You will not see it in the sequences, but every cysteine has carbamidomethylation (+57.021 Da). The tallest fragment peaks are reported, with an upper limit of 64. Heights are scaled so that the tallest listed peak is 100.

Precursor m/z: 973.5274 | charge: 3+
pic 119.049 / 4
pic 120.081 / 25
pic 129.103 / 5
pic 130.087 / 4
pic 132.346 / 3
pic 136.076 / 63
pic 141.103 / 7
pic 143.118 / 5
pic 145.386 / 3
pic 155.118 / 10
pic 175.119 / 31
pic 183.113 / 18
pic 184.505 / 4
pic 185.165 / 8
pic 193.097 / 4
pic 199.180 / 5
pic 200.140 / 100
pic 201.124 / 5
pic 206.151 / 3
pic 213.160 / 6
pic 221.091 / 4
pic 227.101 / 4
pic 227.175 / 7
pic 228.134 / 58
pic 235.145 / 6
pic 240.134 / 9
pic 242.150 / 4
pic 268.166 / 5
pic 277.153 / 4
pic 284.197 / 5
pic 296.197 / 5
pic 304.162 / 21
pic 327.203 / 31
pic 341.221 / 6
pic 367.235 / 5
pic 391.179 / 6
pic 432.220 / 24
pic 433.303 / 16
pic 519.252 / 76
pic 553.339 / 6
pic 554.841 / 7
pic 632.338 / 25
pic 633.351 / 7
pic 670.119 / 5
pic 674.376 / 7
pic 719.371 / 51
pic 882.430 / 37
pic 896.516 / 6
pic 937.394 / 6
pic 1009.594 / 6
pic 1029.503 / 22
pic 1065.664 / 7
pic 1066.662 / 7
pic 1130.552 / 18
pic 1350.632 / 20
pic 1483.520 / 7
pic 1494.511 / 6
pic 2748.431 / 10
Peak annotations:
  200.140 a2
  519.252 y4
  136.076 immonium Y
  228.134 b2
  719.371 y6
  882.430 y7
  327.203 b3
  175.119 y1
  632.338 y5
  120.081 immonium F
  432.220 y3
  1029.503 y8
  304.162 y2
  1350.632 y11
  183.113 int. VT-H2O
  1130.552 y9
  185.165 int. IV-CO
  896.516 b10
  341.221 int. GLGI
  1009.594 b11
  213.160 int. IV
  201.124 int. VT
  284.197 int. LGI
  277.153 int. IY
  221.091 int. YG
  242.150 int. IGA
  193.097 int. YG-CO
Interpretation: NIVTGLGIGALVLAIYGYTFYSISQER
Certainty: 99%
Other candidates: none found
Modifications: none
Mass error: +0.5 ppm
Share of listed intensity explained: 78%
Taxon: Homo sapiens
Neutral mass: 2917.560 Da
Order not fixed by the main ion series: N1-I2, T4-A10, V12-Y16, G17-Y18

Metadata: The sample originates from Homo sapiens. The proteins underwent trypsin digestion. Which fragmentation method? HCD.